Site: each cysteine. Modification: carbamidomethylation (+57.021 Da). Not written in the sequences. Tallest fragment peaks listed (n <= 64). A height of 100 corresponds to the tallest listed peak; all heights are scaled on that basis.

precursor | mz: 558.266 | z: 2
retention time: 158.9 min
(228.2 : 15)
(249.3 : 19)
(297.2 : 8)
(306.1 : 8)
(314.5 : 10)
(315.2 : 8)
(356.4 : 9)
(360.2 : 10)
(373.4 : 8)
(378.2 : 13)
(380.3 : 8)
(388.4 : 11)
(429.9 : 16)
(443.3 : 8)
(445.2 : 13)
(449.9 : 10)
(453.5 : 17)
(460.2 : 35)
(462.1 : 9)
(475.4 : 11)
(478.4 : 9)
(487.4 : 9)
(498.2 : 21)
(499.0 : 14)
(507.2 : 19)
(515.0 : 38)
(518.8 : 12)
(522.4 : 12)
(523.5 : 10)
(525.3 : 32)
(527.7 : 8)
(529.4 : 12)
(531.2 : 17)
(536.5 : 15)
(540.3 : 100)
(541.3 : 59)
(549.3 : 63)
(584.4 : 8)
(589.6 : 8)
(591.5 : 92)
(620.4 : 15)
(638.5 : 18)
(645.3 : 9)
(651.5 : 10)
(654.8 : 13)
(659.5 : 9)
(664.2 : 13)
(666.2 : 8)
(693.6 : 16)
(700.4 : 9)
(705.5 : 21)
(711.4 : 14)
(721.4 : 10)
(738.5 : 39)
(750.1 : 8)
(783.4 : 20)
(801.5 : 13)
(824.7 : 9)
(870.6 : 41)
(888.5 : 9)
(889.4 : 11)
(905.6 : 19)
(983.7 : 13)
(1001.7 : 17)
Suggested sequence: [Carbamyl]-ALSYLFETE
Confidence: 0.90
PTMs: carbamylation on the N-terminus
Molecular formula: C51H74N10O18
Theoretical neutral mass: 1114.5183 Da
Cleavages seen: 7 of 8
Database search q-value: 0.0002
Source protein: Uncharacterized protein YtoQ (ytoQ, O34305)
Location: 140-148
Taxon: Bacillus subtilis
Observed mass: 1114.517 Da
What each peak is: 228.2 is b2, 249.3 is y2, 297.2 is b3-H2O, 315.2 is b3, 378.2 is y3, 478.4 is b4, 525.3 is y4, 549.3 is precursor-H2O 2+, 591.5 is b5, 620.4 is y5-H2O, 638.5 is y5, 738.5 is b6, 801.5 is y6, 888.5 is y7, 983.7 is y8-H2O, 1001.7 is y8

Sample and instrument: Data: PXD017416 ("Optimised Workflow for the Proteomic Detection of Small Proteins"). Sample origin: Bacillus subtilis subsp. subtilis str. 168. Recorded for this sample: strain: 168 trp+; material: cells; extract: Lys-C digest; method: LTQ Orbitrap Elite, CID. Fragmentation mode: CID. Fragment masses are of low resolution, good to about 0.5 m/z.